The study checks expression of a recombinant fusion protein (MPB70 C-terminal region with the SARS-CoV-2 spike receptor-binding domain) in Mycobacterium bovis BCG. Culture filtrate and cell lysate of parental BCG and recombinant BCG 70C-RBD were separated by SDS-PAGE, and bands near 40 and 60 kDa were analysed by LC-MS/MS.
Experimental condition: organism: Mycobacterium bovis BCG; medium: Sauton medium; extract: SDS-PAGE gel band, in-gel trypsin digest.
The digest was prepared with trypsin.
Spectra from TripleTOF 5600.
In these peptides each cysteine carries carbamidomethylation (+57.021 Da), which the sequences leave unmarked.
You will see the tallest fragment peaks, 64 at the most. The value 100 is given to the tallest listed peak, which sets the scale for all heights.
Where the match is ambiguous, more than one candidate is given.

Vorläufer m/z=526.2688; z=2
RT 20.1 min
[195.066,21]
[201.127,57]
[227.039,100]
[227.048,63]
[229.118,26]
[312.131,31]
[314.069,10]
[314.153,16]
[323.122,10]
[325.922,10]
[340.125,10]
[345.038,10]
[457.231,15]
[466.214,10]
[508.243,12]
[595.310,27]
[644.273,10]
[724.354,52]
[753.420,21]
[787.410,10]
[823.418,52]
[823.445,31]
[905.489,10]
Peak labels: 595.31 = y5, 724.35 = y6, 823.42 = y7, 229.12 = b2, 457.23 = b4
Best candidate: DIVEYVADK
Chance of being right: 0.90
Modifications: none
Chemical formula: C47H74N10O17
Theoretical neutral mass: 1050.5233 Da
Share of listed intensity explained: 28%
Bond coverage: 3 of 8
Order not fixed by the main ion series: D1-I2, Y5-K9